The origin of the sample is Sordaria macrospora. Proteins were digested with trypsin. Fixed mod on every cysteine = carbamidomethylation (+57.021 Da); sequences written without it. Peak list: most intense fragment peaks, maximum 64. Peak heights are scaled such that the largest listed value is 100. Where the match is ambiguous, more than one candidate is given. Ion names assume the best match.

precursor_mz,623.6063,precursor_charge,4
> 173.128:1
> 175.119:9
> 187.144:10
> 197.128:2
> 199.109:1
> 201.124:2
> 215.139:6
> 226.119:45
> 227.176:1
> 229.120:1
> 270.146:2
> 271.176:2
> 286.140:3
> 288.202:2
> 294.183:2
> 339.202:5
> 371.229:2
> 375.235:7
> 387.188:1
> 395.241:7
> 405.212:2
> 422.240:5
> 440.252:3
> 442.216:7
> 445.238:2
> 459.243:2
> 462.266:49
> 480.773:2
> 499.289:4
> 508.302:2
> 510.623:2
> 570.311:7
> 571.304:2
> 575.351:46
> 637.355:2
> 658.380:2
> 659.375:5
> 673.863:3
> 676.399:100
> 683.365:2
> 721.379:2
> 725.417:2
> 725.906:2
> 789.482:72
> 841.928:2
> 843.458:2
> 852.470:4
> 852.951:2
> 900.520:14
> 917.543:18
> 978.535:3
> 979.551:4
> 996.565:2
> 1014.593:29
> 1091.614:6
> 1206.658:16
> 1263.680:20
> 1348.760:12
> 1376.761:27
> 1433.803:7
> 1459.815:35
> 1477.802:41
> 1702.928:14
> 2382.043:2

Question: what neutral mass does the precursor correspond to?
2490.396 Da, found by subtracting 1.00728 from the m/z and multiplying the difference by 4.

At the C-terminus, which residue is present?
R, arginine.

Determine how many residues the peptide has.
Residues: 23.

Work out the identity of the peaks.
173.128 -> internal-LS-CO; 175.119 -> y1+; 187.144 -> internal-TI-CO; 197.128 -> internal-TI-H2O; 199.109 -> internal-PT; 201.124 -> internal-LS; 215.139 -> internal-TI; 226.119 -> internal-PQ; 227.176 -> internal-II; 229.120 -> internal-ID; 271.176 -> y2-NH3+; 286.140 -> internal-IDG; 288.202 -> y2+; 339.202 -> internal-PQI; 375.235 -> y3+; 387.188 -> internal-DGLT; 395.241 -> y7++; 440.252 -> internal-LTPQ; 442.216 -> b4+; 445.238 -> y4-NH3+; 462.266 -> y4+; 480.773 -> b9-H2O++; 499.289 -> y9-NH3++; 570.311 -> b5+; 575.351 -> y5+; 637.355 -> internal-PPTIID; 659.375 -> y6-NH3+; 676.399 -> y6+; 789.482 -> y7+; 843.458 -> b16-NH3++; 900.520 -> y8-NH3+; 917.543 -> y8+; 1014.593 -> y9+; 1206.658 -> b11+; 1263.680 -> b12+; 1348.760 -> a13+; 1376.761 -> b13+; 1477.802 -> b14+; 1702.928 -> b16+

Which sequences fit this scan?
GNNRKPPTIIDGLTPQITLSSIR
Confidence in the match: near certain, 99%
Lower-ranked matches: -